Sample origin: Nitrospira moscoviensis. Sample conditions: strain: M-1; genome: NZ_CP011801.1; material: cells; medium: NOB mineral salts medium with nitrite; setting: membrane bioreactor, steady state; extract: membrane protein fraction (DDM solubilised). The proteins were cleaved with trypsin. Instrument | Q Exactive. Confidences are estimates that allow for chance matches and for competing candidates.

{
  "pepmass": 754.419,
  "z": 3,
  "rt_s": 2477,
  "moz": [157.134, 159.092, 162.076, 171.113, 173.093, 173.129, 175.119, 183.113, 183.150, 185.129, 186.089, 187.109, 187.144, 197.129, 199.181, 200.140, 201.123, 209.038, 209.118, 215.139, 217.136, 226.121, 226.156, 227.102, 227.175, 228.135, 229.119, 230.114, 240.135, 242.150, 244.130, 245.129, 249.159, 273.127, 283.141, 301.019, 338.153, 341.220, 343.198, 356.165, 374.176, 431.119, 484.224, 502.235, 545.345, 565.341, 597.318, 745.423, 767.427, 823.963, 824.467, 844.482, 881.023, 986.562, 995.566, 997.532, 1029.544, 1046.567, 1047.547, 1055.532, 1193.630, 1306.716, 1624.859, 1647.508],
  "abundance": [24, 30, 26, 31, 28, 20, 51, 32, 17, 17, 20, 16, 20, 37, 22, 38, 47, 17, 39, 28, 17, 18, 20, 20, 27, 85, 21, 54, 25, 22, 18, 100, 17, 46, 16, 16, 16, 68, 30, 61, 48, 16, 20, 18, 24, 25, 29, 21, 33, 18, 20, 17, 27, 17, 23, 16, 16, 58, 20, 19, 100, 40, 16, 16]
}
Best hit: [+27.9949]-MLTQLLNLIFGSKNDREIK, probable
Molecular formula: C100H169N27O30S
Monoisotopic mass: 2260.2249 Da
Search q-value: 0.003
Protein: Protein translocase subunit SecA (secA, A0A0K2G7Q5)
Position in protein: 1-19
Fragment assignments:
245.13 a2
1193.63 y10
341.22 LLN internal
356.17 b3-H2O
1046.57 y9
374.18 b3
273.13 b2
1306.72 y11
767.43 y13 2+
343.20 LTQ internal
597.32 y10 2+
545.35 y4
484.22 b4-H2O
824.47 y14 2+ isotope
502.24 b4
823.96 y14 2+
986.56 y17-NH3 2+
1029.54 y9-NH3